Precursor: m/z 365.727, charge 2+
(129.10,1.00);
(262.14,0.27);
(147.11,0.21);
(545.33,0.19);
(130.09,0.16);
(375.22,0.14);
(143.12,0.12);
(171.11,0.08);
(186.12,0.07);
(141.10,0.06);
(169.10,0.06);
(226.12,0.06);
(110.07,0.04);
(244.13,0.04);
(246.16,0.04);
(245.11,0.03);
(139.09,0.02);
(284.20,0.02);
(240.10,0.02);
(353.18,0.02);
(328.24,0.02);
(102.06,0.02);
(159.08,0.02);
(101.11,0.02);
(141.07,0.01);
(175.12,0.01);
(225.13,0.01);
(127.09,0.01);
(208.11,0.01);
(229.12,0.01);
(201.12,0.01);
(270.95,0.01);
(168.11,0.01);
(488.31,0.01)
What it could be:
- GKGILDK | 99%
Explained intensity: 89%
Bond coverage: 5 of 6
From protein: Uncharacterized protein (FUT82_15570, A0A0B7H029)
Neutral mass: 729.439 Da
Order not shown by the fragments: G1-K2
Fragment assignments: y1 at 147.11; y2 at 262.14; y3 at 375.22; y4 at 488.31; y5 at 545.33; b2 at 186.12; y1-H2O at 129.10; y1-NH3 at 130.09; y2-H2O at 244.13; y2-NH3 at 245.11; b2-H2O at 168.11; b2-NH3 at 169.10; b3-H2O at 225.13; b3-NH3 at 226.12; int. GI-CO at 143.12; int. GI at 171.11; int. LD-CO at 201.12; int. LD at 229.12; int. GIL at 284.20; K immonium at 101.11

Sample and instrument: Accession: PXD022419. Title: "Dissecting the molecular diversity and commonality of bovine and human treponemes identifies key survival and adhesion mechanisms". Recorded for this sample: material: cell pellet. Digestion: trypsin. Spectra were acquired on Q Exactive.